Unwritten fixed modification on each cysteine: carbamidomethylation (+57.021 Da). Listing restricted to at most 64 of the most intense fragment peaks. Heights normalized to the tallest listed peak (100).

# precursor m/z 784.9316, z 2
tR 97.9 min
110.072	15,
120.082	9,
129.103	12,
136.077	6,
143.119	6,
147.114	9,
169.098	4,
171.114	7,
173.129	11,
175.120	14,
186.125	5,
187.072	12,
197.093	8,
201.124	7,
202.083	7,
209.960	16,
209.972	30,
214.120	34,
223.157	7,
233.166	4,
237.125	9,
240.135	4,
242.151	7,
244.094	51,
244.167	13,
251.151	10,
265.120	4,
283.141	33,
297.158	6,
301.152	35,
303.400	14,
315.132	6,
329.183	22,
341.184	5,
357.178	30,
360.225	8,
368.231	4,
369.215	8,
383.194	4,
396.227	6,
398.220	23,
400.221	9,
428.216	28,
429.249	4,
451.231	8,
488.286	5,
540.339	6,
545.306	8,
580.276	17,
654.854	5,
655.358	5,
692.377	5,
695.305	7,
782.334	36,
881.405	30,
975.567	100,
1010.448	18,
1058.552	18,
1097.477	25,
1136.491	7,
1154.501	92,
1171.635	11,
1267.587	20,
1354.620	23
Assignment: FIHLSSLNVEANPK (90%)
PTMs: none
Chemical formula: C71H113N19O21
Monoisotopic mass: 1567.8358 Da
Explained intensity: 13%
Backbone bonds with an ion: 6 of 13
Protein match: NADH dehydrogenase [ubiquinone] 1 alpha subcomplex subunit 9, mitochondrial (CG6020-RA, A0A024E3A5)
Location: 174-187
Protein's organism: Drosophila melanogaster
Observed mass: 1567.849 Da
Residues the ladder does not order: F1-I2, S5-E10, A11-N12
Fragment assignments: {"110.072": "H immonium", "120.082": "F immonium", "129.103": "y1-H2O+", "147.114": "y1+", "233.166": "a2+", "244.167": "y2+", "341.184": "y3-NH3+", "398.220": "b3+", "429.249": "y4+", "654.854": "y12++", "655.358": "y12++ isotope", "1058.552": "y10+", "1171.635": "y11+"}
Likely co-fragmented peptide: VNSLGSEVSDEFER, 2+, precursor 784.37. Ions: y1+ 175.120, b2+ 214.120, b3+ 301.152, y3+ 451.231, y4+ 580.276, y5+ 695.305, y6+ 782.334, y7+ 881.405, y8+ 1010.448, y9+ 1097.477, y10+ 1154.501, y11+ 1267.587, y12+ 1354.620

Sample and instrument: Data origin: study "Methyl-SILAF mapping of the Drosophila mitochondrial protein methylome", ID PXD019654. Derived from Drosophila melanogaster. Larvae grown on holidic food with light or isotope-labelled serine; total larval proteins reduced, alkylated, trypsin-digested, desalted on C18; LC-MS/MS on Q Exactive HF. The protease here was trypsin. The peptide ions were fragmented by HCD.